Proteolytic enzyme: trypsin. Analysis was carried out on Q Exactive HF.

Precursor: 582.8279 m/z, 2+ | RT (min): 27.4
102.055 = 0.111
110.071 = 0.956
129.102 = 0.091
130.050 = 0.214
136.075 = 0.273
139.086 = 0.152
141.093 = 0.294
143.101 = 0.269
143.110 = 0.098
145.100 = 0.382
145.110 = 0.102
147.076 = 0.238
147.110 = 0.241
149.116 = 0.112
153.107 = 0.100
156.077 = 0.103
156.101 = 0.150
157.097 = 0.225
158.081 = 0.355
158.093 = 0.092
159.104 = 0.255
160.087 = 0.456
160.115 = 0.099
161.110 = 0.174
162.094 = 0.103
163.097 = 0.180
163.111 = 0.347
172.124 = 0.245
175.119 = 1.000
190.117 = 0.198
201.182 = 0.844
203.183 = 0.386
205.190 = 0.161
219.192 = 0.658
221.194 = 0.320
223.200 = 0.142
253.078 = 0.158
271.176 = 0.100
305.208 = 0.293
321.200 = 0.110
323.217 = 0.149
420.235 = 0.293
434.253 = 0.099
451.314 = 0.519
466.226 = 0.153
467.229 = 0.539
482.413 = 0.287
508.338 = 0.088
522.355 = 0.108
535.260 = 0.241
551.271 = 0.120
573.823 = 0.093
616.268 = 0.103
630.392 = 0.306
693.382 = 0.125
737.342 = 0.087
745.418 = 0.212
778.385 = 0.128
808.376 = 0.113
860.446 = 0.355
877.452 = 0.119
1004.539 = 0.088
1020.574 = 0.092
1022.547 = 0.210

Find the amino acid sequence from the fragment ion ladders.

With m/z 582.8279 and charge 2+, the precursor has a neutral mass of 1163.641 Da.

With water plus a proton (19.018) as the starting point, the y ladder from the C-terminus reads:
y1 175.119: +156.101 = R
y? 630.392: +455.273 = a gap, left open
y? 745.418: +115.026 = D
From the final y ion to the whole peptide (MH+): 419.23 = D with the terminal +304.21

b ladder, starting at 1.007 for a proton, read from the N-terminus:
b1 420.235: +419.228 = D with the terminal +304.21
b2 535.260: +115.025 = D
b? 778.385: +243.125 = a gap that could be R + S
b? 877.452: +99.067 = V
Remainder from the last b ion to MH+ minus water: 269.19 = a gap that could be L/I + R

Given the precursor mass, the b ion at 877.452 and the y ion at 175.119 break bonds that are 113.08 apart: L/I

The steps fix (+304.21)-DD<gap 243.125>VLR, where a mass stands for residues that they leave open. L = Leu or Ile.

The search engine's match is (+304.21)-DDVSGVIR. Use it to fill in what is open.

VSG weighs 243.122, for the gap of 243.125.
Peptide mass: 1163.645 Da (calculated).

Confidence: probable, 95%
Fragment ions:
158.093 → y1-NH3
175.119 → y1
271.176 → y2-NH3
420.235 → b1
535.260 → b2
573.823 → precursor-H2O²⁺
630.392 → y6
745.418 → y7
778.385 → b5
877.452 → b6